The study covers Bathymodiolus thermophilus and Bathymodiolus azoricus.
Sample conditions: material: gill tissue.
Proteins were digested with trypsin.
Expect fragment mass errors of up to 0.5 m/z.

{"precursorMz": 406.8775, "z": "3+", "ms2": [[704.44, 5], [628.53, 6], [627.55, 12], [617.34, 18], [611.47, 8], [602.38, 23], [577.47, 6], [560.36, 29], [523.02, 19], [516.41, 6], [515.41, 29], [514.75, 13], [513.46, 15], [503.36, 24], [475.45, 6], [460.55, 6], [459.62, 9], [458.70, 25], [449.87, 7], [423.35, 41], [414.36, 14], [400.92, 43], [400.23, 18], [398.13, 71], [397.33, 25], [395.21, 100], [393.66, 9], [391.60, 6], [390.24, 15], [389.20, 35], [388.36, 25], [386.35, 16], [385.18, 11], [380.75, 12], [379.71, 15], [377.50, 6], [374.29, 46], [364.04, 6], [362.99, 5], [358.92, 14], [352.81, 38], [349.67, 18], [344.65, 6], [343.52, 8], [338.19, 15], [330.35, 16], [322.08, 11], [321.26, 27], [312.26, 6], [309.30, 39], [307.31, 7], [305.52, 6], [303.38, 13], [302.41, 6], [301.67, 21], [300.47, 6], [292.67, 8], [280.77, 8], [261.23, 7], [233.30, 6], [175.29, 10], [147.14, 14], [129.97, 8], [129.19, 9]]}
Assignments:
- 374.29: y3
- 400.92: precursor-H2O³⁺
- 423.35: b9²⁺
- 309.30: y6²⁺
- 352.81: y7²⁺
- 560.36: y5
- 515.41: b5
- 321.26: b7-H2O²⁺
- 458.70: b10²⁺
- 503.36: y4
- 602.38: b6
- 301.67: b6²⁺
- 523.02: b11²⁺ or y11-H2O²⁺
- 617.34: y6
- 330.35: b7²⁺
- 358.92: b8²⁺
- 303.38: y2
- 175.29: y1
- 129.19: a1
- 280.77: y5²⁺
- 449.87: b10-H2O²⁺
- 516.41: b5 iso1
- 704.44: y7
First choice: RSGTLSGGEAQR (confidence 0.99)
PTMs: none
Monoisotopic mass: 1217.6113 Da
Precursor error: -0.5 ppm
Cleavages seen: 7 of 11
Order not shown by the fragments: R1-L5